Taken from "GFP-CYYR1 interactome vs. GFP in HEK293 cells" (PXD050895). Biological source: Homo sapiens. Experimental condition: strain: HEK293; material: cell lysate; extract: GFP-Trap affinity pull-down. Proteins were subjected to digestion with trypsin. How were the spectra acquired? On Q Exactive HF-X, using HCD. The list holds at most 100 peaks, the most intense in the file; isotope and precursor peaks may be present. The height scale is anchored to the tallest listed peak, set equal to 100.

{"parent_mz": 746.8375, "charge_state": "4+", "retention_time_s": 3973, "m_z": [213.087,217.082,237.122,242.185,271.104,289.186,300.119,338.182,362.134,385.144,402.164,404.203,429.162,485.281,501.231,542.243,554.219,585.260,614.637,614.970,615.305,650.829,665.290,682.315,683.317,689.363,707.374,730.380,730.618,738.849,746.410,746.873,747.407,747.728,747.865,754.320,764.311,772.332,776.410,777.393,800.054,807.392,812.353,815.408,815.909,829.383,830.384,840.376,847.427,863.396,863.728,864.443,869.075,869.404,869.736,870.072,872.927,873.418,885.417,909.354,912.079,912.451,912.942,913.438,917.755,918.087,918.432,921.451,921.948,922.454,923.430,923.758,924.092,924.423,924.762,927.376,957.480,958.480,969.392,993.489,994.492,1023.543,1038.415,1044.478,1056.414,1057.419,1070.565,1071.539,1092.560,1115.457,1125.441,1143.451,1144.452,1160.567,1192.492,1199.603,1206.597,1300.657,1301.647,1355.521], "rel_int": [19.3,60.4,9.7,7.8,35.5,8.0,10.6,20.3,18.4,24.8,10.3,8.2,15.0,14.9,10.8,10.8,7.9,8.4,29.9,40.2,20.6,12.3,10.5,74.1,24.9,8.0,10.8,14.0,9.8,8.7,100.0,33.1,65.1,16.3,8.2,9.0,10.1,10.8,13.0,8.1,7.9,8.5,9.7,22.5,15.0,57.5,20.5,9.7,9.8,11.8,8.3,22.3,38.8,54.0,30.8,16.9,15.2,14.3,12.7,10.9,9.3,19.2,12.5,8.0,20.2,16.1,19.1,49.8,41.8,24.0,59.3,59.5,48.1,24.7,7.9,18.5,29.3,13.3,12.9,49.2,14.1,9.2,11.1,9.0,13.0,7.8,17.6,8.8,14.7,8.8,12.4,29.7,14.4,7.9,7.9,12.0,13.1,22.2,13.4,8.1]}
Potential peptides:
  DTYSDRSGSSSPDSEITELKFPSINHD, probability 99%
Modifications: none
Mass error: -3.7 ppm
Explained intensity: 62%
Backbone bonds with an ion: 17 of 26
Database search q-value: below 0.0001
Protein match: CTP synthase 1 (CTPS1, P17812)
Protein positions: 565-591
Species: Homo sapiens
Order not shown by the fragments: D1-T2, S4-S9, S14-E15, S23-I24, H26-D27
Fragment annotation:
271.104: y2
385.144: y3
585.260: y5
682.315: y6
829.383: y7
957.480: y8
1070.565: y9
1199.603: y10
1300.657: y11
650.829: y11++
707.374: y12++
815.408: y14++
872.927: y15++
921.451: y16++
614.637: y16+++
869.075: y24+++
923.430: y25+++
217.082: b2
969.392: b9
1056.414: b10
1143.451: b11
1355.521: b13
665.290: y6-NH3
812.353: y7-NH3
912.451: y16-H2O++
362.134: b3-H2O
1038.415: b10-H2O
1125.441: b11-H2O
1115.457: a11
213.087: int. PD
242.185: int. LK
300.119: int. SPD
429.162: int. PDSE
542.243: int. PDSEI
614.970: y16+++ 13C
615.305: y16+++ 13C2
683.317: y6 13C
815.909: y14++ 13C
830.384: y7 13C
869.404: y24+++ 13C
869.736: y24+++ 13C2
870.072: y24+++ 13C3
921.948: y16++ 13C
922.454: y16++ 13C2
923.758: y25+++ 13C
924.092: y25+++ 13C2
924.423: y25+++ 13C3
958.480: y8 13C
1057.419: b10 13C
1144.452: b11 13C